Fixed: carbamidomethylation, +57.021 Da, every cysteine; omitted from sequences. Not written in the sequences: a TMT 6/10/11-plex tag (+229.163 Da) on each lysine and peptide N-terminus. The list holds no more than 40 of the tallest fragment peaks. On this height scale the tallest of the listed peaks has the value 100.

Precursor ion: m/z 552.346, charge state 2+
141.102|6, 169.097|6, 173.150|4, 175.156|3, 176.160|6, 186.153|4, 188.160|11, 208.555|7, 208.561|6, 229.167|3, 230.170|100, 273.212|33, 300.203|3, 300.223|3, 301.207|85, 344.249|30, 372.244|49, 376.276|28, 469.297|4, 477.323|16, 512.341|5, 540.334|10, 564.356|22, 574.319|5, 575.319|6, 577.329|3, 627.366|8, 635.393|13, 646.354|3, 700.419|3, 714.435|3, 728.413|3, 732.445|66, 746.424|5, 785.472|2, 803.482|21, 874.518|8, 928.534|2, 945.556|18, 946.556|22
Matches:
- AAPASTK | 0.99
Mods: only the fixed ones; Backbone bonds with an ion: 6 of 6; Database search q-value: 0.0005; Protein: Nuclear mitotic apparatus protein 1 (NUMA1, Q14980); Location: 2034-2040; Observed mass: 1102.677 Da; Residues whose order the peaks leave open: none
What each peak is: int AP-CO = 141.102, int AP = 169.097, cleaved tag = 230.170, a1 = 273.212, b1 = 301.207, a2 = 344.249, b2 = 372.244, y1 = 376.276, b3 = 469.297, y2 = 477.323, a4 = 512.341, b4 = 540.334, y3 = 564.356, b5 = 627.366, y4 = 635.393, a6 = 700.419, y5-H2O = 714.435, b6 = 728.413, y5 = 732.445, y6-H2O = 785.472, y6 = 803.482

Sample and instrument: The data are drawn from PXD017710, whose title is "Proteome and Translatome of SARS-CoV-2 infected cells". Source organism: Homo sapiens. Experimental condition: run type: fraction series; material: cells; fraction: 5. Enzyme: trypsin. Note that the data were acquired on Q Exactive HF with HCD fragmentation.